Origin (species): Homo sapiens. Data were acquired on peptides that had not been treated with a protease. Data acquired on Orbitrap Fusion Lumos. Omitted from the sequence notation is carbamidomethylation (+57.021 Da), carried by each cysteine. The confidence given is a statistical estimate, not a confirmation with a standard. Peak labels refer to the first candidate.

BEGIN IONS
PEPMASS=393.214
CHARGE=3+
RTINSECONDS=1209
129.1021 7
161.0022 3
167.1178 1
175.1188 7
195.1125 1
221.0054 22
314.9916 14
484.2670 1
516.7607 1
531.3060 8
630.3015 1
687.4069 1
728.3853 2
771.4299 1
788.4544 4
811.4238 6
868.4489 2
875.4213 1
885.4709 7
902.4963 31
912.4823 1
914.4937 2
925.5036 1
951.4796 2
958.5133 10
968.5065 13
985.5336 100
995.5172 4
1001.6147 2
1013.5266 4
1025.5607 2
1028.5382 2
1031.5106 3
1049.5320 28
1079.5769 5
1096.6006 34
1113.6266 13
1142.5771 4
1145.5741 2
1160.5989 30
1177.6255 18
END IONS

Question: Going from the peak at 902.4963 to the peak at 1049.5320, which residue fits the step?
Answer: Spacing 147.0357 -> methionine (M) with oxidation, residue mass 147.0354.

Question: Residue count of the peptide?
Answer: A total of 9 residues.

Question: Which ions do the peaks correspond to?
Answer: 175.1188 y(1); 531.3060 y(4); 687.4069 y(5); 788.4544 y(6); 902.4963 y(7); 1049.5320 y(8); 875.4213 b(7); 771.4299 y(6)-NH3; 885.4709 y(7)-NH3; 985.5336 y(8)-CH4SO; 516.7607 y(8)-NH3++; 630.3015 b(5)-NH3; 811.4238 b(7)-CH4SO; 1177.6255 p

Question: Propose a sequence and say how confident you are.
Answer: KM[Oxidation]NTRPMKR
How sure: 0.99

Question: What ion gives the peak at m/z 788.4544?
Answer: The peak at m/z 788.4544 is the ion y(6), which here means the last 6 residues (TRPMKR), charge 1+.

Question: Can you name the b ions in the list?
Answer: b7.

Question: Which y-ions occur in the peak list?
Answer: y1, y4, y5, y6, y7 and y8.

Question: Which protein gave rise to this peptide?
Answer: Transcription factor SPT20 homolog (SUPT20H, Q8NEM7), residues 228 to 236.